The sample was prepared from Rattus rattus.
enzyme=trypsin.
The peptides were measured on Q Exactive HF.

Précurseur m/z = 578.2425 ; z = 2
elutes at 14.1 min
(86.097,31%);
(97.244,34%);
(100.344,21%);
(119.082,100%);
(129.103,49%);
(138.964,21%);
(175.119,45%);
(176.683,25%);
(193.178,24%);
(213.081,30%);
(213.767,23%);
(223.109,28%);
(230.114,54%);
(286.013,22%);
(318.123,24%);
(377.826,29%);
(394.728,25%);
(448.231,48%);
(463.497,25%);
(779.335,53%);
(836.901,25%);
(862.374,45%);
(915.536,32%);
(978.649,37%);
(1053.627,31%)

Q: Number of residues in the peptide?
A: Its length is 9 residues.

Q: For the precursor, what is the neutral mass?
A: (m/z − 1.00728) × 2 = 1154.470 Da.

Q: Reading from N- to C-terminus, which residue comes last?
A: Residue: arginine (R).

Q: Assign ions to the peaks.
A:
imm L/I 86.097
y1 175.119
b2 230.114
y2-NH3 318.123
y3 448.231
y6 779.335
y7-CH4SO 862.374

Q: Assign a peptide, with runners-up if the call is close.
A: TQM[Oxidation]TDDIC[Carbamidomethyl]R (confidence 98%)

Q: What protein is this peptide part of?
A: Vitamin K-dependent protein Z (Proz_predicted, A6IWJ9, Rattus norvegicus), residues 221 to 229; number of other genes with the same peptide: 1.

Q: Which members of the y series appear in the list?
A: y1, y3 and y6.

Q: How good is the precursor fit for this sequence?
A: m/z calculated: 578.2421. Resulting error: +0.7 ppm.

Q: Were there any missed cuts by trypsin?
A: Zero missed sites.